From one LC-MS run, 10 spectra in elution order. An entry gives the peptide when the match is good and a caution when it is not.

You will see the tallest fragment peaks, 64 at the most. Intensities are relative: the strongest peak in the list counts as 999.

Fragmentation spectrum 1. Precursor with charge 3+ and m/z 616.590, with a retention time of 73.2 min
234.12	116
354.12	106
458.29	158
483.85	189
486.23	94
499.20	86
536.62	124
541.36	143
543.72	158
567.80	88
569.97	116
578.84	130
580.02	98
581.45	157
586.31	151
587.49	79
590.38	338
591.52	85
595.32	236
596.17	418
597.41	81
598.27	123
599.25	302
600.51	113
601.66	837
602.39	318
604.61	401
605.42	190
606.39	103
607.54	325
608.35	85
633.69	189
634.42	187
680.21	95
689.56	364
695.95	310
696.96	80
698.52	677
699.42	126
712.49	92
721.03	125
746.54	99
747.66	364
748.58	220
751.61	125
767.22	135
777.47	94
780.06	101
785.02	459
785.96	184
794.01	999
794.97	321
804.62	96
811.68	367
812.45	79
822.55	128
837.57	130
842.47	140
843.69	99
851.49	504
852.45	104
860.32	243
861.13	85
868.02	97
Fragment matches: 483.85 (y10^2) | 541.36 (y11^2 +D) | 634.42 (y12^2 +E(cam)) | 747.66 (y14^2 +PE) | 860.32 (y16^2 +EP) | 581.45 (b5) | 767.22 (b6 +E(cam)) | 794.01 (b15^2) | 851.49 (b16^2 +D) | 785.02 (b15-H2O^2)
Top candidate: QEPPEE(cam)DSPSSSAGMDK (prob. 0.15); (cam)-QEPPEEDSPSSSAGMDK (prob. 0.10); QEPPE(cam)EDSPSSSAGMDK (prob. 0.05)

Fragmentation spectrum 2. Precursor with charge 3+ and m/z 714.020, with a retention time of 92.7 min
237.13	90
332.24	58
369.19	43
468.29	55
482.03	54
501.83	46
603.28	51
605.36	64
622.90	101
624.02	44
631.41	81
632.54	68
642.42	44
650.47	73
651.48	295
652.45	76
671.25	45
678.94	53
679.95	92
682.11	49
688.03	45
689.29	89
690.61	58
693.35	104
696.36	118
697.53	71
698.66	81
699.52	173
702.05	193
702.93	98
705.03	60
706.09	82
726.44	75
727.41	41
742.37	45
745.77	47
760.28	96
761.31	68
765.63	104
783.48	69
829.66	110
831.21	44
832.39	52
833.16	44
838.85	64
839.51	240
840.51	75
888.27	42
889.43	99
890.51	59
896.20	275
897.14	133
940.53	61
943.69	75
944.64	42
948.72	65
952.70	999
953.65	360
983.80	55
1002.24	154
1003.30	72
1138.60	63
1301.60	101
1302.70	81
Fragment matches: 369.19 (y2 +H(cam)R) | 468.29 (y3 +V) | 631.41 (y4 +Y) | 760.28 (y5 +E) | 889.43 (y6 +E) | 501.83 (y7^2 +I) | 1301.60 (y10 +PSD) | 651.48 (y10^2) | 765.63 (y12^2 +DL) | 838.85 (y13^2 +F) | 896.20 (y14^2 +N) | 952.70 (y15^2 +I) | 237.13 (b2 +HV) | 726.44 (b6) | 839.51 (b7 +L) | 1138.60 (b10 +PSD) | 742.37 (y5-H2O) | 332.24 (b3-H2O) | 1002.24 (y16^2 or y7) | 727.41 (b6+i) | 840.51 (b7+i) | 890.51 (y6+i) | 1302.70 (y10+i)
Top candidate: HVINFDLPSDIEEYVH(cam)R (prob. 0.75)

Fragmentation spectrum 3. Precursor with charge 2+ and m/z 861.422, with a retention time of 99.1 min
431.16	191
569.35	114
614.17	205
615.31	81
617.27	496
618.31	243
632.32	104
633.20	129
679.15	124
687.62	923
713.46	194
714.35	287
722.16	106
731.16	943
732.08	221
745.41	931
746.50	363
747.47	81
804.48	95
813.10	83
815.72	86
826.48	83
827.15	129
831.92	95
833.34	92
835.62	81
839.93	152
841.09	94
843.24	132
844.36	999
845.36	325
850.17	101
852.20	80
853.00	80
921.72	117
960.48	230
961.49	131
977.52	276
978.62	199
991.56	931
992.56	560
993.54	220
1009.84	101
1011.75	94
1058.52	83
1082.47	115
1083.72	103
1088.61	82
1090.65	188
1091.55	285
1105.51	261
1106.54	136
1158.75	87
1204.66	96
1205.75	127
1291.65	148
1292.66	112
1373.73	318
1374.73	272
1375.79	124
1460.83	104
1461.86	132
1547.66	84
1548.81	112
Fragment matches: 431.16 (y3 +QQR) | 617.27 (y4 +W) | 745.41 (y5 +Q) | 844.36 (y6 +V) | 991.56 (y7 +F) | 1090.65 (y8 +V) | 1205.75 (y9 +D) | 1373.73 (y11 +PA) | 687.62 (y11^2) | 1460.83 (y12 +S) | 731.16 (y12^2) | 804.48 (y13^2 +F) | 632.32 (b6) | 977.52 (b9 +VFV) | 1105.51 (b10 +Q) | 1291.65 (b11 +W) | 1547.66 (b13 +QQ) | 826.48 (y6-H2O) | 614.17 (b6-H2O) | 1088.61 (b10-NH3) | 615.31 (b6-H2O+i) | 618.31 (y4+i) | 746.50 (y5+i) | 845.36 (y6+i) | 978.62 (b9+i) | 992.56 (y7+i) | 1106.54 (b10+i) | 1292.66 (b11+i) | 1374.73 (y11+i)
Top candidate: (cam)-GFSPADVFVQWQQR (prob. 0.50)

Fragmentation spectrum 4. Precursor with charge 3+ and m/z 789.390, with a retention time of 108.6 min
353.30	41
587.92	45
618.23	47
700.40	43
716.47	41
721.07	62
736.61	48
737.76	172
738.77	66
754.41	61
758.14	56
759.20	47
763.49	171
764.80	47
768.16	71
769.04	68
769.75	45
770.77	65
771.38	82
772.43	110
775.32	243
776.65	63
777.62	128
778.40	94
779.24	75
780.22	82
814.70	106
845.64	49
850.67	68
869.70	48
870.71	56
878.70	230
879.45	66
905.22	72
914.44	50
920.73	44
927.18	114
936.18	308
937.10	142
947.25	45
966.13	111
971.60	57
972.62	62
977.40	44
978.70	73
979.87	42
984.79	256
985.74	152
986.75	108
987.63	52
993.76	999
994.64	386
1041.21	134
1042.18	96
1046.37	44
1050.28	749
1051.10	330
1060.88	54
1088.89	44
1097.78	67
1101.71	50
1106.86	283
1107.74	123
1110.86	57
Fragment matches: no ion series assigned
Top candidate: unidentified

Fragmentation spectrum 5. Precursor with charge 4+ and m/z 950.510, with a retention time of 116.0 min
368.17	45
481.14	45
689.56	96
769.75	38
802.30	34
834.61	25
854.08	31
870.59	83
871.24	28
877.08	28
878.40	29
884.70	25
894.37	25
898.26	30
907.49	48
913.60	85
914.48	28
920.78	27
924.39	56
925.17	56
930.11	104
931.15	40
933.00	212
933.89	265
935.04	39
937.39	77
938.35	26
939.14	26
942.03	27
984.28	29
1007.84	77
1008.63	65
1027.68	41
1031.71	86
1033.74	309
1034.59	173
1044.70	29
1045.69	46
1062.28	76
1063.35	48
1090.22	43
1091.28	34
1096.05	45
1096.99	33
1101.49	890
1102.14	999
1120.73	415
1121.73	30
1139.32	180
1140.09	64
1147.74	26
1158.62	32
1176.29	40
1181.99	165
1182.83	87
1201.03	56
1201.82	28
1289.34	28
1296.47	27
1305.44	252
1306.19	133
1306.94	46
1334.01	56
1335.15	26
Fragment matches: no ion series assigned
Top candidate: none found

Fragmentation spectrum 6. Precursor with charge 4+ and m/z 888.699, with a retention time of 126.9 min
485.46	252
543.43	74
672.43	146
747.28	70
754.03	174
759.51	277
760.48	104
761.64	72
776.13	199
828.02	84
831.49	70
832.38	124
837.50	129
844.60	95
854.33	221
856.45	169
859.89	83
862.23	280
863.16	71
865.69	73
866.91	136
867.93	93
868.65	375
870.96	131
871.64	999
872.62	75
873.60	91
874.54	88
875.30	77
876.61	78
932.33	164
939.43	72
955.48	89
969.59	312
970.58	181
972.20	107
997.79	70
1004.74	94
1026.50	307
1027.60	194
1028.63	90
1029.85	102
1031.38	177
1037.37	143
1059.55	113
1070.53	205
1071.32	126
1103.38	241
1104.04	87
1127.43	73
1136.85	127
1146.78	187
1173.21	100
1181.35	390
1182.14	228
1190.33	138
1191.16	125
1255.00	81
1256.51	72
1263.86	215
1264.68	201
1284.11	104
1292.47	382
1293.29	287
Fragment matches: no ion series assigned
Top candidate: no confident match

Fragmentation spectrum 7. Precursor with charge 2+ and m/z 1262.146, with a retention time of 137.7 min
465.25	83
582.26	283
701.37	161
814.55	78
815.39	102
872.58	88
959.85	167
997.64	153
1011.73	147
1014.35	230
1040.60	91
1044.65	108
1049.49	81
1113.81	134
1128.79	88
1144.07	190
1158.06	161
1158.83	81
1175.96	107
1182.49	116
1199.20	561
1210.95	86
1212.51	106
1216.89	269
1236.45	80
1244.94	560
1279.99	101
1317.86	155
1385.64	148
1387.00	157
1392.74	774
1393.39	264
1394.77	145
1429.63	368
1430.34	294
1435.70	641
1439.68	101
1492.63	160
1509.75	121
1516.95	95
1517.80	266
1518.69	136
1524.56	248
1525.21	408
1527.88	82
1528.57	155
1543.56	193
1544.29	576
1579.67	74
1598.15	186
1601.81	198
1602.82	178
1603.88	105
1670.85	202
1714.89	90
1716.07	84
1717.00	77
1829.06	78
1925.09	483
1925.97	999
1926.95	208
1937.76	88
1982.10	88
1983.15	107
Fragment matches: no ion series assigned
Top candidate: no reliable match

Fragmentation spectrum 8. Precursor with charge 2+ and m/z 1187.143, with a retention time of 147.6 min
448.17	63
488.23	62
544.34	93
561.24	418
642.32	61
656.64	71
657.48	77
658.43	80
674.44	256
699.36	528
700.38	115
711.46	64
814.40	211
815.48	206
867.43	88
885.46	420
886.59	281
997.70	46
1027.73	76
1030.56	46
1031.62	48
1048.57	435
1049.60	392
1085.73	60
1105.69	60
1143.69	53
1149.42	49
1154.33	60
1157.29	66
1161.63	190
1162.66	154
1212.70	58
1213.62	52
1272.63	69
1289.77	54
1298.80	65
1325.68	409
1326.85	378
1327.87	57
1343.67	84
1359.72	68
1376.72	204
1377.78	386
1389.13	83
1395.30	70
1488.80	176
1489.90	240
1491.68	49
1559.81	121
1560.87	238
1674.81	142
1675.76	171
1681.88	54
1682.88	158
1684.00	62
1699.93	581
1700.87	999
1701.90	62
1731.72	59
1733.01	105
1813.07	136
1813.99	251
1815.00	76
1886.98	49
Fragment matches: 488.23 (y4) | 642.32 (y6 +PG) | 699.36 (y7 +G) | 814.40 (y8 +D) | 885.46 (y9 +A) | 1048.57 (y10 +Y) | 1161.63 (y11 +I) | 1289.77 (y12 +Q) | 1376.72 (y13 +S) | 1489.90 (y14 +L) | 1699.93 (y16 +PI) | 1813.07 (y17 +L) | 448.17 (b4) | 561.24 (b5 +L) | 674.44 (b6 +L) | 997.70 (b9 +PIL) | 1212.70 (b11 +SQ) | 1325.68 (b12 +I) | 1488.80 (b13 +Y) | 1559.81 (b14 +A) | 1674.81 (b15 +D) | 867.43 (y9-H2O) | 1030.56 (y10-H2O) | 1031.62 (y10-NH3) | 1143.69 (y11-H2O) | 1272.63 (y12-NH3) | 1359.72 (y13-NH3) | 1681.88 (y16-H2O) | 1682.88 (y16-NH3) | 544.34 (b5-NH3) | 700.38 (y7+i) | 886.59 (y9+i) | 1162.66 (y11+i) | 1213.62 (b11+i) | 1326.85 (b12+i) | 1675.76 (b15+i) | 1684.00 (y16-NH3+i)
Top candidate: (cam)-TAAFLLPILSQIYADGPGEALR (prob. 0.70)

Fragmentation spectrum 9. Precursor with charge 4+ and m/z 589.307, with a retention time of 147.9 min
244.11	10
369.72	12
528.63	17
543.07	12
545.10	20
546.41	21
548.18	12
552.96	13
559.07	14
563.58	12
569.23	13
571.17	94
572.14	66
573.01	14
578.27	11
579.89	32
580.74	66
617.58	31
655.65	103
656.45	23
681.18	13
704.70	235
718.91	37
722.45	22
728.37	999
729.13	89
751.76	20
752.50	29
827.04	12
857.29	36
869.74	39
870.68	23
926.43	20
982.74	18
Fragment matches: 869.74 (y16^2) | 617.58 (b6) | 857.29 (b16^2) | 655.65 (y12-H2O^2 or y12-NH3^2)
Top candidate: TAAFLLPILSQIYADGPGEALR + a calcium ion in place of two protons (+37.947 Da) (site open) (prob. 0.40)

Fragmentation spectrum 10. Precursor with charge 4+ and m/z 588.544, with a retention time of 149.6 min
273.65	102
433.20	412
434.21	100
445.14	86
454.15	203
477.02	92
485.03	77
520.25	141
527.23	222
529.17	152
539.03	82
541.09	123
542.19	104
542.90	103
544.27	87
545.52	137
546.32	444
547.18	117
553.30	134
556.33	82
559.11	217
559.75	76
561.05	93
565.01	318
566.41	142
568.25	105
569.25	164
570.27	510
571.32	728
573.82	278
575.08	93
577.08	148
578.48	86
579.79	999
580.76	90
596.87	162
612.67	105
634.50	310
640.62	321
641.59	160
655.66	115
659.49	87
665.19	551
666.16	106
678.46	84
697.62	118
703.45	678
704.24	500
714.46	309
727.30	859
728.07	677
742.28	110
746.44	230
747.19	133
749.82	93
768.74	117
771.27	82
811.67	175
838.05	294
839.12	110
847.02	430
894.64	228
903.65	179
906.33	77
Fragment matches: no ion series assigned
Top candidate: none found

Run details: The sample comes from Rattus norvegicus. NP-40 lysates immunoprecipitated with anti-beta-catenin or rabbit serum on agarose beads, ammonium hydroxide elution, DTT/iodoacetamide, trypsin digestion; nanoLC C18 60 min gradient, Orbitrap Elite, CID MS/MS in ion trap. Recorded for this sample: strain: A10 (ATCC CRL-1476); material: aortic vascular smooth muscle cells; medium: high glucose DMEM with 10% fetal bovine serum; treatment: rabbit serum control pull-down; extract: immunoprecipitate eluate. The peptides result from digestion with trypsin. Acquisition details: instrument LTQ Orbitrap Elite, fragmentation CID. Fragments were measured at unit resolution, so match them within 0.5 m/z.